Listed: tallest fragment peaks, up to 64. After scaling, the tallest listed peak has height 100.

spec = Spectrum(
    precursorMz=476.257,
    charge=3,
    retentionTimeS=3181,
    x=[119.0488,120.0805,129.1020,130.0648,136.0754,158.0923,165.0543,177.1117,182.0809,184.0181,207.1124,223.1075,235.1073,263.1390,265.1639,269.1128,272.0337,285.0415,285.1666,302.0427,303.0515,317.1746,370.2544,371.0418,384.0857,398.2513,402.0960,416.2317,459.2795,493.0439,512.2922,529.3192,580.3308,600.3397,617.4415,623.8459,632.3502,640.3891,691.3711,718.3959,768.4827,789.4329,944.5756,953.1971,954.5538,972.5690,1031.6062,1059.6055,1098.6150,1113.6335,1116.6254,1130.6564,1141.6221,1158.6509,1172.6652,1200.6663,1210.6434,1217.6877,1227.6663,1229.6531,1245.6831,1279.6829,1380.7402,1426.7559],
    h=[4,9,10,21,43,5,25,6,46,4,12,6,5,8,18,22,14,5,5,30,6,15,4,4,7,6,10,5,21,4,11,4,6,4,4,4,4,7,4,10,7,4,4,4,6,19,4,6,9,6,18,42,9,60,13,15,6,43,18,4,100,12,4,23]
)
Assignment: RQINKKGFWSY (prob. 0.99)
PTMs: none | Calculated monoisotopic mass: 1425.7517 Da | Explained intensity: 55% | Cleavages seen: 8 of 10 | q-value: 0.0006 | Protein: Torsin-1A-interacting protein 2 (TOR1AIP2, Q8NFQ8) | Protein positions: 208-218
What each peak is:
182.0809,y1
269.1128,y2
285.1666,b2
398.2513,b3
512.2922,b4
640.3891,b5
768.4827,b6
972.5690,b8
1158.6509,b9
1245.6831,b10
954.5538,b8-H2O
1141.6221,b9-NH3
1227.6663,b10-H2O
370.2544,a3
944.5756,a8
1130.6564,a9
1217.6877,a10
1426.7559,precursor
120.0805,immonium F
136.0754,immonium Y

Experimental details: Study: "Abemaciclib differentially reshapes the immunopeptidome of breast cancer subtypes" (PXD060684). Source organism: Homo sapiens. Sample conditions: strain: CAMA-1; material: cell line; health: breast adenocarcinoma (HR+); treatment: abemaciclib. The samples were not digested with a protease. Measured on LTQ FT.